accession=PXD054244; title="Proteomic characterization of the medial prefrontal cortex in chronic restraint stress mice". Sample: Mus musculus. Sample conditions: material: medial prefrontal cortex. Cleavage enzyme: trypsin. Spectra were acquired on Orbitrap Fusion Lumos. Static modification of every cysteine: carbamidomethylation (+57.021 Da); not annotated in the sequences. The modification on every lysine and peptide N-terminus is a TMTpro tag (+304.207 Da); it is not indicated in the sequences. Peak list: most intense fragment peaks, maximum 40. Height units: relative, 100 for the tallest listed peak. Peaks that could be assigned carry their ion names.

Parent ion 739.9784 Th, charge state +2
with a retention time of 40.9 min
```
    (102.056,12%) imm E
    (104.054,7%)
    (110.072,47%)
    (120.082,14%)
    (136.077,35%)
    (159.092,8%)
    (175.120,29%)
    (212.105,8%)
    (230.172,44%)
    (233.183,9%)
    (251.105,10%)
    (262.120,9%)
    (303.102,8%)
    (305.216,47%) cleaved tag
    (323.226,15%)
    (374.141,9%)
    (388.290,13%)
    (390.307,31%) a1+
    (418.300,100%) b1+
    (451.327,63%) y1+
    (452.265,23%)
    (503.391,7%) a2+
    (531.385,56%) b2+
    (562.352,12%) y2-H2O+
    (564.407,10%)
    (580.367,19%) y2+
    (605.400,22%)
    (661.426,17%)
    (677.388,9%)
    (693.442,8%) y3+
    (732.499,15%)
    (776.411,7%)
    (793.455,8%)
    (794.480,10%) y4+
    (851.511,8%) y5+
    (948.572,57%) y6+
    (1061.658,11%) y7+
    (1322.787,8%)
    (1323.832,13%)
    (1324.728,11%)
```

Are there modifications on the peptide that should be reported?
Negative.

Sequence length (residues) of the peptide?
8 residues in total.

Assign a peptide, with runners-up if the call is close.
LLPGTIEK
Conf.: 99%
Other candidates: nothing close

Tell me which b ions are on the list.
b1 and b2.

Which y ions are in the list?
y1, y2, y3, y4, y5, y6 and y7.